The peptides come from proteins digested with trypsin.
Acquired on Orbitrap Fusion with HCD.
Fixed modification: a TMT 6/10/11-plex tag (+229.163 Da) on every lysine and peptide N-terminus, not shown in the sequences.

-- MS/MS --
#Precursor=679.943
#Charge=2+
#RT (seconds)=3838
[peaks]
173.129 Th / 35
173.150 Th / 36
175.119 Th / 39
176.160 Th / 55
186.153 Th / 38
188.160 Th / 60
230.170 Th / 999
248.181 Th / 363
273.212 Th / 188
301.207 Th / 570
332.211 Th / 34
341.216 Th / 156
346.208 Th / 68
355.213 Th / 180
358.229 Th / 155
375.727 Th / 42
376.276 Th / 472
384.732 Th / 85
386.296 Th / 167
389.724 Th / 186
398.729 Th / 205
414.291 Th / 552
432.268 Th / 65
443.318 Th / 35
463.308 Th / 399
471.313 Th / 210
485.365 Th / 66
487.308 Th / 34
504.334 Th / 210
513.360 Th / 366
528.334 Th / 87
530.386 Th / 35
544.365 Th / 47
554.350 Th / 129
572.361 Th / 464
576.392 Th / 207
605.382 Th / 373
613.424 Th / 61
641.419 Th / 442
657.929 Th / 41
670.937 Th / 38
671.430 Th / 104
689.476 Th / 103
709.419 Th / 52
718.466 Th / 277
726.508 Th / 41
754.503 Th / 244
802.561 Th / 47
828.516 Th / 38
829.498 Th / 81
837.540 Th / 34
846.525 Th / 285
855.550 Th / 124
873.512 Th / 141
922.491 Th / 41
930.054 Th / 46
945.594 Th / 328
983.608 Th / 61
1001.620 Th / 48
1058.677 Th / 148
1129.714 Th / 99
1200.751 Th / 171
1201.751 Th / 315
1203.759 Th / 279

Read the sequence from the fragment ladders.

The precursor at m/z 679.943 with charge 2+ has a neutral mass of 1357.871 Da.

y series, read from the C-terminus, beginning at water plus a proton (19.018):
y1 376.276: +357.258 = K(+229.16)
y2 504.334: +128.058 = Q
y3 605.382: +101.048 = T
y4 718.466: +113.084 = L/I
y5 846.525: +128.059 = Q
y6 945.594: +99.069 = V
y7 1058.677: +113.083 = L/I
The whole peptide (MH+) lies 300.20 above the last y ion, matching A with the terminal +229.16

b fragments, read from the N-terminus, starting with one proton (1.007):
b1 301.207: +300.200 = A with the terminal +229.16
b2 414.291: +113.084 = L/I
b3 513.360: +99.069 = V
b4 641.419: +128.059 = Q
b5 754.503: +113.084 = L/I
b6 855.550: +101.047 = T
b7 983.608: +128.058 = Q
From the final b ion to the full peptide (MH+, water subtracted): 357.26 = K(+229.16)

Peptide match AIVQLTQK; calc. mass 1357.870 Da. The ladders do not distinguish L from I.

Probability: 99%
Assignments: 376.276: y1; 504.334: y2; 605.382: y3; 718.466: y4; 846.525: y5; 945.594: y6; 1058.677: y7; 301.207: b1; 414.291: b2; 513.360: b3; 641.419: b4; 754.503: b5; 855.550: b6; 983.608: b7; 487.308: y2-17; 828.516: y5-18; 829.498: y5-17; 837.540: b6-18; 273.212: a1; 386.296: a2; 485.365: a3; 613.424: a4; 726.508: a5; 670.937: precursor-18^2+; 671.430: precursor-17^2+; 341.216: internal IVQ; 230.170: intact tag